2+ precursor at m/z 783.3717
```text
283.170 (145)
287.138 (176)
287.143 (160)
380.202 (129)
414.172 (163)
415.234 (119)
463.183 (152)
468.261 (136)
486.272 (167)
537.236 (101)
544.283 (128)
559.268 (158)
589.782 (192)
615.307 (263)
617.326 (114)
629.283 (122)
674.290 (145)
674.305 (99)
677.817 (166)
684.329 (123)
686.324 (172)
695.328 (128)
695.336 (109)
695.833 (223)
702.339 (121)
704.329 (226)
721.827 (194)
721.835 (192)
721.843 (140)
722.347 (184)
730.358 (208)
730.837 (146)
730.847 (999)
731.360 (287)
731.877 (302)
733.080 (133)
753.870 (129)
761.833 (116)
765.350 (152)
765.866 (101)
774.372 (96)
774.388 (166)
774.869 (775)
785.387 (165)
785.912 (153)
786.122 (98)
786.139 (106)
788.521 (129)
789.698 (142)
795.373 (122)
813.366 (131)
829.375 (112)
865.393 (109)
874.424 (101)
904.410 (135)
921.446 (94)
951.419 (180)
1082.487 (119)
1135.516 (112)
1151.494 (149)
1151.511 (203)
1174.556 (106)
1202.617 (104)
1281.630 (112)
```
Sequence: ASQKAESEAKETEAS [very strong]
Modifications: none; Formula: C62H104N18O29; Monoisotopic mass: 1564.7217 Da; Precursor error: +4.6 ppm; Bond coverage: 8 of 14; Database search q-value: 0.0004; Taxon: Mus musculus; Measured neutral mass: 1564.729 Da
Interpreted peaks: b_3 287.138; b_4 415.234; b_5-H2O 468.261; b_5 486.272; b_6 615.307; b_7-H2O 684.329; b_13-H2O^2 686.324; b_13^2 695.328; y_13-NH3^2 695.833; b_7 702.339; y_13^2 704.329; b_14-H2O^2 721.843; b_14-NH3^2 722.347; b_14^2 730.847; parent-H2O^2 774.372; parent-NH3^2 774.869; b_8-H2O 813.366; y_9 951.419; y_11 1151.511

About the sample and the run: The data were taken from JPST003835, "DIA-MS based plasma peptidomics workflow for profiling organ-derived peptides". Sample source (organism): Mus musculus. The sample: material: liver; extract: endogenous peptide extract. The experiment did not involve protease digestion of the sample. MS/MS acquired on timsTOF HT.